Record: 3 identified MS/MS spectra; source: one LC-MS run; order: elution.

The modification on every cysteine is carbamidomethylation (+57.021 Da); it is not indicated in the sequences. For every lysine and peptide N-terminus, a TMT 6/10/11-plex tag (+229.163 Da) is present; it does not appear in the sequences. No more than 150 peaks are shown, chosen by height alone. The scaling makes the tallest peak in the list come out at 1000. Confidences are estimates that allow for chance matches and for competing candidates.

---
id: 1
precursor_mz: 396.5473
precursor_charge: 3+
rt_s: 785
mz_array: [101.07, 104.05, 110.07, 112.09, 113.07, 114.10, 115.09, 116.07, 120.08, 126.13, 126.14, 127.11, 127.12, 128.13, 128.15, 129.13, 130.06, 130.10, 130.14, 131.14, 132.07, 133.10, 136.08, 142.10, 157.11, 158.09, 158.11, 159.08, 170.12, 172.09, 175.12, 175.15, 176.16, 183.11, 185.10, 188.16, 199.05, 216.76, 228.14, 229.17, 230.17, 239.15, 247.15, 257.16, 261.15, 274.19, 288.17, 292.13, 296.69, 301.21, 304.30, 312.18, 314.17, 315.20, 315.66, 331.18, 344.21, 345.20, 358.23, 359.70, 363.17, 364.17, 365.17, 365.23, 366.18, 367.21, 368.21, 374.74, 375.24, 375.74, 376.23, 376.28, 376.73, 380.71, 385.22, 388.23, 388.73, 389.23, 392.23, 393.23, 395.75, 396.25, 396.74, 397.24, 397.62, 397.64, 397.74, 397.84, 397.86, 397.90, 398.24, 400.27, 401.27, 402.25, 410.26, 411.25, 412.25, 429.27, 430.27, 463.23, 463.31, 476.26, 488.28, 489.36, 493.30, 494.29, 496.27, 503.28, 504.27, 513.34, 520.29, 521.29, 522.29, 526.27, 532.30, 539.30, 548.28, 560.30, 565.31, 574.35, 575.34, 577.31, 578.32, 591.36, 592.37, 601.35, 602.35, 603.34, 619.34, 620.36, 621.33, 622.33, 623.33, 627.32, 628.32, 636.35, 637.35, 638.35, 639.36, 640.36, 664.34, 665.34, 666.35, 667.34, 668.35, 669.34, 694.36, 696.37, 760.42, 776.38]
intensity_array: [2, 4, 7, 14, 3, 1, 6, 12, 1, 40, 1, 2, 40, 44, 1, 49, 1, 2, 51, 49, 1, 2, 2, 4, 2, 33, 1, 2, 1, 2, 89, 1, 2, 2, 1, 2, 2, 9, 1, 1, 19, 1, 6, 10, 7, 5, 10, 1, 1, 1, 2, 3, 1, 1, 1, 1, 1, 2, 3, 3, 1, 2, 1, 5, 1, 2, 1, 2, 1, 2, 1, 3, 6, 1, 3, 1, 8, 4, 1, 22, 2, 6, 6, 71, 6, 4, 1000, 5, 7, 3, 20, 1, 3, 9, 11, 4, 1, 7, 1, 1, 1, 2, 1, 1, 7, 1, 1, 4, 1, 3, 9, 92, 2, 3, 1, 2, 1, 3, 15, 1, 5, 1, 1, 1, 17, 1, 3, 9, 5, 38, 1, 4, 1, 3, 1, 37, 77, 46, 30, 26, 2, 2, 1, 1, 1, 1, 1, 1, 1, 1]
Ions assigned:
175.12,y1
312.18,y2
411.25,y3
526.27,y4
627.32,y5
314.17,y5^2
301.21,b1
358.23,b2
429.27,b3
560.30,b4
776.38,b6
157.11,y1-18
158.09,y1-17
393.23,y3-18
401.27,a3
104.05,immonium M
110.07,immonium H
112.09,immonium R-17
230.17,whole tag
126.13,reporter ion
127.12,reporter ion
128.13,reporter ion
129.13,reporter ion
130.14,reporter ion
131.14,reporter ion
412.25,y3+i
430.27,b3+i
628.32,y5+i
First choice: AGAMTDVHR selected as M+1
Reliability: 99%
Modifications: only the fixed ones | Backbone bonds with an ion: 8 of 8 | Taxon: Rattus norvegicus

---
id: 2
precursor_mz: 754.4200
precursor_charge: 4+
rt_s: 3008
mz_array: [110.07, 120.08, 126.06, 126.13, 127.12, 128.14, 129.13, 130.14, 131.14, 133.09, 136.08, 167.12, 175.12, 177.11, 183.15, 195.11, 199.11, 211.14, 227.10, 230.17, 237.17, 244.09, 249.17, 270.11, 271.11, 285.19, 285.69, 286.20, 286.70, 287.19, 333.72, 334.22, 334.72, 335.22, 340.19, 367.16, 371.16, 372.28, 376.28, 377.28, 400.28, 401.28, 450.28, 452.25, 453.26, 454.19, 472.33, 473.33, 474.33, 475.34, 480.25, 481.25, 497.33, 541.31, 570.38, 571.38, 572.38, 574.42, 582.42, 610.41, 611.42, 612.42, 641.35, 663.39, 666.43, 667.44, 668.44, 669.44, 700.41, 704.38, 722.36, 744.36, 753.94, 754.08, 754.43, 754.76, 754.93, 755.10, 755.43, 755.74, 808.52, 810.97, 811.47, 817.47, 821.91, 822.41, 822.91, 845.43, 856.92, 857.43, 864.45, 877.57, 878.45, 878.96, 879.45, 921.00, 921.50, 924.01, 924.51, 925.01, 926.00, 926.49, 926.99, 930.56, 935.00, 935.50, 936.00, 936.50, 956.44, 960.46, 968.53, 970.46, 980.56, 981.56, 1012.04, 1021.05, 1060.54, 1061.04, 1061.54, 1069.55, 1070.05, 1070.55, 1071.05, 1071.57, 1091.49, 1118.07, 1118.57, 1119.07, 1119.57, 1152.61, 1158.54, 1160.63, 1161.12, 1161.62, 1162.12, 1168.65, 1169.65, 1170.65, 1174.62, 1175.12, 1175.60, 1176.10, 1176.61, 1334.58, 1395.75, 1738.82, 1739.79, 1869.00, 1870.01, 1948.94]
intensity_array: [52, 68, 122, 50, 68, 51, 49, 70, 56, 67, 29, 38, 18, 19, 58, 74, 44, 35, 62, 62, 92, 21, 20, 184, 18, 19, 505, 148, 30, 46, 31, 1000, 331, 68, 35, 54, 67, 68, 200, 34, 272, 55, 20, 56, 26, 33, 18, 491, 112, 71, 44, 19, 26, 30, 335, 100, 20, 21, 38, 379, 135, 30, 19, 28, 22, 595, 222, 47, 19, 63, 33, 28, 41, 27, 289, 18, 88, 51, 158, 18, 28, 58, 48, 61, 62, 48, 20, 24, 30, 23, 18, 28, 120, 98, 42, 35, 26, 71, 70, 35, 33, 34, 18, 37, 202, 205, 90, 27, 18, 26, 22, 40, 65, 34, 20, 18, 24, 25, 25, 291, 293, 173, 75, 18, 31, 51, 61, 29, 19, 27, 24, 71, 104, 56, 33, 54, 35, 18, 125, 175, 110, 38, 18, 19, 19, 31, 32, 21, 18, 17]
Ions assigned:
376.28,y1
473.33,y2
237.17,y2^2
570.38,y3
285.69,y3^2
667.44,y4
334.22,y4^2
877.57,y6
810.97,y13^2
924.01,y15^2
287.19,b1
400.28,b2
497.33,b3
610.41,b4
808.52,b6
980.56,b8
1168.65,b10
1869.00,b16
372.28,a2
582.42,a4
167.12,internal PP-28
183.15,internal IP-28
195.11,internal PP
199.11,internal PT
211.14,internal IP
227.10,internal PE
270.11,internal PGD
367.16,internal PGDP
371.16,internal PTGD
480.25,internal PGDPL
230.17,whole tag
126.13,reporter ion
127.12,reporter ion
128.14,reporter ion
129.13,reporter ion
130.14,reporter ion
131.14,reporter ion
271.11,internal PGD+i
286.20,y3^2+i
286.70,y3^2+2i
334.72,y4^2+i
335.22,y4^2+2i
377.28,y1+i
401.28,b2+i
474.33,y2+i
475.34,y2+2i
481.25,internal PGDPL+i
571.38,y3+i
572.38,y3+2i
611.42,b4+i
612.42,b4+2i
668.44,y4+i
669.44,y4+2i
811.47,y13^2+i
924.51,y15^2+i
925.01,y15^2+2i
981.56,b8+i
1169.65,b10+i
1170.65,b10+2i
1870.01,b16+i
First choice: GIPLPTGDTSPEPELLPGDPLPPPK, carrying a sodium ion in place of a proton (+21.982 Da) at an undetermined site
Reliability: 90%
Taxon: Rattus norvegicus

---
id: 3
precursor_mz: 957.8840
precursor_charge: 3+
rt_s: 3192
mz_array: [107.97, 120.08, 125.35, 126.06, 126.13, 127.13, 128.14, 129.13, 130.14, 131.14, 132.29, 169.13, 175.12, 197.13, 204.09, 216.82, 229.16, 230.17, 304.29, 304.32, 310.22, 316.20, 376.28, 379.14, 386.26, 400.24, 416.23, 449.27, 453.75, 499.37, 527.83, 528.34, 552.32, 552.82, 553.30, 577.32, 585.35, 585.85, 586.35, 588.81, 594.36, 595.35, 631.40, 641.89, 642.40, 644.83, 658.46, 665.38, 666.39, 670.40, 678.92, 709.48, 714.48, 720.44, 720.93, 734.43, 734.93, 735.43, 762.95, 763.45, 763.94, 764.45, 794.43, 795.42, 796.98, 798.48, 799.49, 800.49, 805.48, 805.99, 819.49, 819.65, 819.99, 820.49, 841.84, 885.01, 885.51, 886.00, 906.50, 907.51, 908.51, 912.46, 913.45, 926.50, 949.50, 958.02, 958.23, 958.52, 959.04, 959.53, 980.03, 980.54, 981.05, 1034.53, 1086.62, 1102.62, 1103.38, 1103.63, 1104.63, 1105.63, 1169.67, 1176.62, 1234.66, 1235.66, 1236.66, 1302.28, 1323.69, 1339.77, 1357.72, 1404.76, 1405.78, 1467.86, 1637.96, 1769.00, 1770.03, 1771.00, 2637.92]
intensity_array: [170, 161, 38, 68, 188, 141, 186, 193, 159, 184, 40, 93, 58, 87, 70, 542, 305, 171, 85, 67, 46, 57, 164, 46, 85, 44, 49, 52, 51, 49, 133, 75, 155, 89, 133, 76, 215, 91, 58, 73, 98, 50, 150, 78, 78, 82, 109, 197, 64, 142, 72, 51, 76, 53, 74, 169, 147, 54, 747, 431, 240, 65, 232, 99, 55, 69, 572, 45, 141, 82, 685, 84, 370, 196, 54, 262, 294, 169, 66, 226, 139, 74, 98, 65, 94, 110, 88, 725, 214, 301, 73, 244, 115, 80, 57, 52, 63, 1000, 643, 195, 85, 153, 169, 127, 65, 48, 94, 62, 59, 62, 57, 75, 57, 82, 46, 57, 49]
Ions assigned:
376.28,y1
665.38,y3
794.43,y4
907.51,y5
1103.63,y7
552.32,y7^2
1234.66,y8
1404.76,y10
658.46,b2
527.83,b6^2
1169.67,b7
585.35,b7^2
641.89,b8^2
1339.77,b9
670.40,b9^2
1467.86,b10
734.43,b10^2
762.95,b11^2
1637.96,b12
819.49,b12^2
1769.00,b13
885.01,b13^2
577.32,y2-17
1086.62,y7-17
169.13,internal PV-28
197.13,internal PV
230.17,whole tag
126.13,reporter ion
127.13,reporter ion
128.14,reporter ion
129.13,reporter ion
130.14,reporter ion
131.14,reporter ion
528.34,b6^2+i
552.82,y7^2+i
585.85,b7^2+i
666.39,y3+i
734.93,b10^2+i
735.43,b10^2+2i
763.45,b11^2+i
763.94,b11^2+2i
764.45,b11^2+3i
795.42,y4+i
819.99,b12^2+i
820.49,b12^2+2i
885.51,b13^2+i
886.00,b13^2+2i
908.51,y5+i
1104.63,y7+i
1235.66,y8+i
1236.66,y8+2i
First choice: AKPALDDLGQGLMPVLEAW[+31.9898]K
Reliability: 90%
Modifications: dioxidation on W19 | Precursor mass error: +4.1 ppm | Backbone bonds with an ion: 13 of 19 | Taxon: Rattus norvegicus

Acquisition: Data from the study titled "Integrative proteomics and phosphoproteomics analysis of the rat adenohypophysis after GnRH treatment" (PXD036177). Sample origin: Rattus norvegicus. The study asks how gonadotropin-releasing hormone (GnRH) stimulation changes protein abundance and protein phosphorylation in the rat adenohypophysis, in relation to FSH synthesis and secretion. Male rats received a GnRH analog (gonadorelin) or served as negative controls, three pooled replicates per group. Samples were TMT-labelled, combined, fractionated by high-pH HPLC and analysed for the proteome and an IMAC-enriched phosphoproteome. Experimental condition: material: adenohypophysis; multiplexed conditions: negative control and GnRH (gonadorelin) treated. Proteins were proteolysed with trypsin. For these measurements the instrument was Q Exactive HF and fragmentation was done by HCD.